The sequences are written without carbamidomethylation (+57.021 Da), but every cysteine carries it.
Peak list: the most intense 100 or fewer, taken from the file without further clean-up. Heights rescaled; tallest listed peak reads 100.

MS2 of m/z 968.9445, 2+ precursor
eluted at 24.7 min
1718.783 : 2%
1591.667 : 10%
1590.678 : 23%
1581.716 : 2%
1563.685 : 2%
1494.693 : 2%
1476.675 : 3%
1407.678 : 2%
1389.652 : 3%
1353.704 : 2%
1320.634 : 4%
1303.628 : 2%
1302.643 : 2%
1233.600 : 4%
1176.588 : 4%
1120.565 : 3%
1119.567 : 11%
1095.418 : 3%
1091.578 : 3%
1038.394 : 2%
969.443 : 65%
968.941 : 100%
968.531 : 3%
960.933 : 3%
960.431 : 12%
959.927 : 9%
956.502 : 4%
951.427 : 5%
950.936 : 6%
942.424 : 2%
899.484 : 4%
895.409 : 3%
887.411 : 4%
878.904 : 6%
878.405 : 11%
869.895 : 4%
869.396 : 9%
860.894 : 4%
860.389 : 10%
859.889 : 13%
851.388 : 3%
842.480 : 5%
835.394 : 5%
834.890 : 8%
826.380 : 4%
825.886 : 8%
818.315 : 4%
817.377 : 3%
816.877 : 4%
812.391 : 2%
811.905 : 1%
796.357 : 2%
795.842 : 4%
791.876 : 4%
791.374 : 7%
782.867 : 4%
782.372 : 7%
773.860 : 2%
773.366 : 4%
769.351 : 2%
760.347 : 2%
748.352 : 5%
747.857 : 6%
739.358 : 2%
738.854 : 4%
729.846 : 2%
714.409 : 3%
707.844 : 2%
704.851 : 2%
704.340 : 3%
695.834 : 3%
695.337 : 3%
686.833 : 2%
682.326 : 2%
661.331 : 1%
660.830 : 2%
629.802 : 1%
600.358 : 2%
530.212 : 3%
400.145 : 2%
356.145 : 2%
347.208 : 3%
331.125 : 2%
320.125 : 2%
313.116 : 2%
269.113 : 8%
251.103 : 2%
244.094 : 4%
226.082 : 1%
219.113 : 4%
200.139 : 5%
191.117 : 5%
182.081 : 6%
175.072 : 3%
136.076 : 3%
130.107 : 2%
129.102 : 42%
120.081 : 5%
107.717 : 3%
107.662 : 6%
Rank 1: FAKPRNQGGYGGSSSSSSY (firm)
Mods: none
Monoisotopic mass: 1935.8711 Da
Cleavages seen: 17 of 18
Precursor neutral mass: 1935.874 Da
Ion assignments:
- 120.081: immonium F
- 136.076: immonium Y
- 175.072: int SS
- 182.081: y1
- 191.117: a2
- 200.139: int AK
- 219.113: b2
- 251.103: y2-H2O
- 269.113: y2
- 347.208: b3
- 356.145: y3
- 530.212: y5
- 600.358: b5
- 660.830: b13 2+
- 661.331: b13 2+ isotope
- 695.337: b14-H2O 2+
- 695.834: b14-NH3 2+
- 704.340: b14 2+
- 714.409: b6
- 738.854: b15-H2O 2+
- 739.358: b15-H2O 2+ isotope
- 747.857: b15 2+
- 748.352: b15 2+ isotope
- 782.372: b16-H2O 2+
- 782.867: b16-H2O 2+ isotope
- 791.374: b16 2+
- 791.876: b16 2+ isotope
- 795.842: y16 2+
- 818.315: y9
- 825.886: b17-H2O 2+
- 834.890: b17 2+
- 835.394: b17 2+ isotope
- 859.889: y17 2+
- 860.389: y17 2+ isotope
- 860.894: y17 2+ 2nd isotope
- 869.396: b18-H2O 2+
- 869.895: b18-H2O 2+ isotope
- 878.405: b18 2+
- 878.904: b18 2+ isotope
- 895.409: y18 2+
- 899.484: b8
- 956.502: b9
- 959.927: precursor-H2O 2+
- 960.431: precursor-NH3 2+
- 960.933: precursor-NH3 2+ isotope
- 968.941: precursor 2+
- 969.443: precursor 2+ isotope
- 1038.394: y11
- 1091.578: a10
- 1095.418: y12
- 1119.567: b10
- 1120.565: b10 isotope
- 1176.588: b11
- 1233.600: b12
- 1302.643: b13-H2O
- 1303.628: b13-NH3
- 1320.634: b13
- 1389.652: b14-H2O
- 1407.678: b14
- 1494.693: b15
- 1590.678: y16
- 1718.783: y17

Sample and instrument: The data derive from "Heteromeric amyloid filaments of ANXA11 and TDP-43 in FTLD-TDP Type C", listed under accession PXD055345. Sample source (organism): Homo sapiens. Recorded for this sample: material: prefrontal cortex, sarkosyl-insoluble filament extract; clinical group: FTLD-TDP type C; extract: sarkosyl-insoluble, chymotrypsin digest; fraction: 3. Cleavage enzyme: chymotrypsin. Instrument: Q Exactive Plus (fragmentation by HCD).